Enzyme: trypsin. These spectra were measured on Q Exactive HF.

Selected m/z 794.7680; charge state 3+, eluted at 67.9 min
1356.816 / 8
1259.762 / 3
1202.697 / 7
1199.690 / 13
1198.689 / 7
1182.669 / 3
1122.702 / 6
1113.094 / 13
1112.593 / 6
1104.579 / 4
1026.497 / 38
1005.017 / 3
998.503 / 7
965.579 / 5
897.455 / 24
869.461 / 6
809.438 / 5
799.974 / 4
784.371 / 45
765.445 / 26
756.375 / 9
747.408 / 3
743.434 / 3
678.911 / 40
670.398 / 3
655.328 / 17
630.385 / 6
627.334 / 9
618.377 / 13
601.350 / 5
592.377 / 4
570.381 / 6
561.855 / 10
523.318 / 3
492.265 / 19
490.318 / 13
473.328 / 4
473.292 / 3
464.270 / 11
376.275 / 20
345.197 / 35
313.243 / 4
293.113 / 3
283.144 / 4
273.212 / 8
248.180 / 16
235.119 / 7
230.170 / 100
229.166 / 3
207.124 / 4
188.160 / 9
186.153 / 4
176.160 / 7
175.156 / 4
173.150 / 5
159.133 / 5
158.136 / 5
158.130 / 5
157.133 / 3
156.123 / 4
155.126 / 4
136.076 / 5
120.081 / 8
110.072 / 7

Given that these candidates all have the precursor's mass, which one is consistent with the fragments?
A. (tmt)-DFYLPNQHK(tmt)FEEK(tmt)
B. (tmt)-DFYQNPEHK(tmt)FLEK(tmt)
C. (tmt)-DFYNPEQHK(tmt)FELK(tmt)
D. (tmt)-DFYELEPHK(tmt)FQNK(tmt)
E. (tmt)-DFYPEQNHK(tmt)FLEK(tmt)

D, i.e. (tmt)-DFYELEPHK(tmt)FQNK(tmt).

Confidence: 0.99
Peak identities: 376.275 y1, 490.318 y2, 618.377 y3, 765.445 y4, 1122.702 y5, 561.855 y5 2+, 1259.762 y6, 630.385 y6 2+, 1356.816 y7, 678.911 y7 2+, 743.434 y8 2+, 799.974 y9 2+, 345.197 b1, 492.265 b2, 655.328 b3, 784.371 b4, 897.455 b5, 1026.497 b6, 809.438 b9 2+, 473.292 y2-NH3, 601.350 y3-NH3, 670.398 y7-NH3 2+, 464.270 a2, 627.334 a3, 756.375 a4, 869.461 a5, 998.503 a6, 207.124 internal-PH-CO, 235.119 internal-PH, 293.113 internal-YE, 592.377 internal-PHK(tmt), 110.072 imm(H), 120.081 imm(F), 136.076 imm(Y), 230.170 intact tag